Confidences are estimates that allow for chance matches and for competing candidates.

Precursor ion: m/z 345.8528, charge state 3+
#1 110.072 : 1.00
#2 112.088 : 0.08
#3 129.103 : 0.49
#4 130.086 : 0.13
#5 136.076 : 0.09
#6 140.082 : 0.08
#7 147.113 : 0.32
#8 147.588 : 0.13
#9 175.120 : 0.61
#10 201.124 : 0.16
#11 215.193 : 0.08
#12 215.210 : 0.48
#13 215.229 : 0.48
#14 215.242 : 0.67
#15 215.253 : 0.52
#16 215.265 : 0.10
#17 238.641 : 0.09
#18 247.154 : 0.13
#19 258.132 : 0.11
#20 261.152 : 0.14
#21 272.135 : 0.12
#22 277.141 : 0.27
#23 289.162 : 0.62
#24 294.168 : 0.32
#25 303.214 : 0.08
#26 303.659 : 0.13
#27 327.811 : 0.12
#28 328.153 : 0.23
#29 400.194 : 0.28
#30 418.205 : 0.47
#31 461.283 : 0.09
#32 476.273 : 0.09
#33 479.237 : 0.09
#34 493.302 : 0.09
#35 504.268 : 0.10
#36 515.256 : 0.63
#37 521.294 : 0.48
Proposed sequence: HRLNPENR
Posterior probability: 99%
Other possibilities: none
Modified residues: none
Formula: C42H70N18O13
Calculated monoisotopic mass: 1034.5370 Da
Error: -0.4 ppm
Intensity explained: 54%
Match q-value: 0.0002
Source protein: Peroxisomal membrane protein PMP34 (SLC25A17, O43808)
Protein positions: 235-242
Neutral mass: 1034.537 Da
Order taken from the database: H1-R2, L3-N4
Identified fragments:
#1 110.072 : 1.00 "imm. H"
#2 112.088 : 0.08 "imm. R-NH3"
#3 129.103 : 0.49 "unknown"
#4 130.086 : 0.13 "unknown"
#5 136.076 : 0.09 "unknown"
#6 140.082 : 0.08 "unknown"
#7 147.113 : 0.32 "unknown"
#8 147.588 : 0.13 "b2(2+)"
#9 175.120 : 0.61 "y1"
#10 201.124 : 0.16 "unknown"
#11 215.193 : 0.08 "unknown"
#12 215.210 : 0.48 "unknown"
#13 215.229 : 0.48 "unknown"
#14 215.242 : 0.67 "unknown"
#15 215.253 : 0.52 "unknown"
#16 215.265 : 0.10 "unknown"
#17 238.641 : 0.09 "unknown"
#18 247.154 : 0.13 "unknown"
#19 258.132 : 0.11 "y4(2+)"
#20 261.152 : 0.14 "b4(2+)"
#21 272.135 : 0.12 "y2-NH3"
#22 277.141 : 0.27 "b2-NH3"
#23 289.162 : 0.62 "y2"
#24 294.168 : 0.32 "b2"
#25 303.214 : 0.08 "unknown"
#26 303.659 : 0.13 "unknown"
#27 327.811 : 0.12 "unknown"
#28 328.153 : 0.23 "unknown"
#29 400.194 : 0.28 "y3-H2O"
#30 418.205 : 0.47 "y3"
#31 461.283 : 0.09 "unknown"
#32 476.273 : 0.09 "unknown"
#33 479.237 : 0.09 "unknown"
#34 493.302 : 0.09 "a4"
#35 504.268 : 0.10 "b4-NH3"
#36 515.256 : 0.63 "y4"
#37 521.294 : 0.48 "b4"

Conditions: Experimental condition: material: SDS-PAGE gel band of immunoprecipitate; treatment: immunoprecipitation with monoclonal antibody; extract: antibody pull-down, in-gel digest. Protease used: trypsin. Fragmentation by HCD.